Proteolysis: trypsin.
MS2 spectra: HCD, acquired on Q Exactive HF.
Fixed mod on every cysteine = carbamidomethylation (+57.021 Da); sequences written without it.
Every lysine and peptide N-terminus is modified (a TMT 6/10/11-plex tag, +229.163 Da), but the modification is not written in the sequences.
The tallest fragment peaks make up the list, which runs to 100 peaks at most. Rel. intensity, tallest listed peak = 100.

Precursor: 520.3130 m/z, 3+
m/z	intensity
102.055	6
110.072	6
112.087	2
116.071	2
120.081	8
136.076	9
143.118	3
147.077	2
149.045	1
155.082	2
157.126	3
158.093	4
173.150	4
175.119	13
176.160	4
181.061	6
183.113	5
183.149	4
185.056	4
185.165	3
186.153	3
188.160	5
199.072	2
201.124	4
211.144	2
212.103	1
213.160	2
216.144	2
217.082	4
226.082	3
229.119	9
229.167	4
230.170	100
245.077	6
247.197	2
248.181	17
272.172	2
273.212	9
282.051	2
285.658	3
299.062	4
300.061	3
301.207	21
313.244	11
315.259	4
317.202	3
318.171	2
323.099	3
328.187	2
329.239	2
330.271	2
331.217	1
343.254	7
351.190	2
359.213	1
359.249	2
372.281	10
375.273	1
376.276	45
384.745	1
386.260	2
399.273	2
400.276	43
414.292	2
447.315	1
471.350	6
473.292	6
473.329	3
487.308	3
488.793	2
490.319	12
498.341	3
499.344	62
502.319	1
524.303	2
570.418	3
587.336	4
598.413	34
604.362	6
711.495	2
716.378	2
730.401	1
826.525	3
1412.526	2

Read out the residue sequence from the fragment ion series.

For precursor m/z 520.3130 and charge 3+: neutral mass 1557.917 Da.

In the y series, reading runs from the C-terminus and begins at water plus a proton (19.018):
y1 376.276: +357.258 = K(+229.16)
y2 490.319: +114.043 = N
y3 604.362: +114.043 = N
MH+ - last y ion: 954.56 = unidentified residues

b series (read from the N-terminus; start 1.007, a proton):
b1 301.207: +300.200 = A with the terminal +229.16
b2 400.276: +99.069 = V
b3 499.344: +99.068 = V
b4 598.413: +99.069 = V
b5 711.495: +113.082 = L/I
b6 826.525: +115.030 = D

Given the precursor mass, the b ion at 826.525 and the y ion at 604.362 break bonds that are 129.04 apart: E

The peptide comes out as AVVVLDENNK, calculated mass 1557.913 Da. The ladders do not distinguish L from I.

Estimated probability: 99%
Ions assigned: 230.170 = whole tag; 499.344 = b3+; 376.276 = y1+; 400.276 = b2+; 598.413 = b4+; 301.207 = b1+; 490.319 = y2+; 372.281 = a2+; 273.212 = a1+; 229.119 = internal LD; 604.362 = y3+; 102.055 = imm. E; 471.350 = a3+; 473.292 = y2-NH3+; 245.077 = internal DE; 217.082 = internal DE-CO; 587.336 = y3-NH3+; 201.124 = internal LD-CO; 570.418 = a4+; 826.525 = b6+; 185.165 = internal VL-CO; 213.160 = internal VL; 711.495 = b5+; 359.249 = y1-NH3+; 328.187 = internal VLD; 716.378 = y4-NH3+